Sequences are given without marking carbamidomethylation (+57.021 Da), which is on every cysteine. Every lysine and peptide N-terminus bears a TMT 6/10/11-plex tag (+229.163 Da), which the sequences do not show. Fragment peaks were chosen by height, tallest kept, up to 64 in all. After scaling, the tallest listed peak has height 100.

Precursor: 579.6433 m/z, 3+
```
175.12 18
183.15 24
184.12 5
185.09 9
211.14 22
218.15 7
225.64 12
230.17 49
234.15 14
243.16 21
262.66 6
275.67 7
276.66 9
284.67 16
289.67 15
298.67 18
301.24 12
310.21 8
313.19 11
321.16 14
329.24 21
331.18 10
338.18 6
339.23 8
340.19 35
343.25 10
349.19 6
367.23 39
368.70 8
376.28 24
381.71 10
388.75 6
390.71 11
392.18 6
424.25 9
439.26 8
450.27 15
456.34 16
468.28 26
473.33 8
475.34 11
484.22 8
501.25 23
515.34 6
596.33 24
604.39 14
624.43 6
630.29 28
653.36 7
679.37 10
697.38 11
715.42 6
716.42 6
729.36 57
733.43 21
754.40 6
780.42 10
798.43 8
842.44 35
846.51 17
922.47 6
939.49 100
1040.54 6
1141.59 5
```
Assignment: HTQTTPLVEYYR
Posterior probability: 99%
Other contenders: none
PTMs: only the fixed ones
Calculated monoisotopic mass: 1735.9096 Da
Precursor mass error: -0.9 ppm
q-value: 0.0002
Protein match: Adenylate kinase 2, mitochondrial (Ak2, Q9WTP6)
Residues: 191-202
Organism: Mus musculus
Peptide ends: one end was not made by the enzyme
Fragment ions:
939.49	y7
729.36	y5
230.17	whole tag
367.23	b1
340.19	b4-H2O(2+)
842.44	y6
630.29	y4
468.28	b2
183.15	internal PL-CO
596.33	b3
501.25	y3
211.14	internal PL
298.67	b3(2+)
175.12	y1
289.67	b3-H2O(2+)
450.27	b2-H2O
321.16	y2-NH3
225.64	b2-H2O(2+)
697.38	b4
390.71	b5-H2O(2+)
679.37	b4-H2O
780.42	b5-H2O
339.23	a1
439.26	internal PLVE
798.43	b5
484.22	y3-NH3
310.21	internal PLV
349.19	b4(2+)
338.18	y2
1040.54	y8
922.47	y7-NH3
392.18	internal VEY
1141.59	y9
184.12	b1(2+)

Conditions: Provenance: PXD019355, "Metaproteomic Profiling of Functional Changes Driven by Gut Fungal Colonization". Organism: Mus musculus. The sample: material: jejunal tissue. Enzyme: trypsin. Fragmentation: HCD; instrument: Orbitrap Fusion Lumos.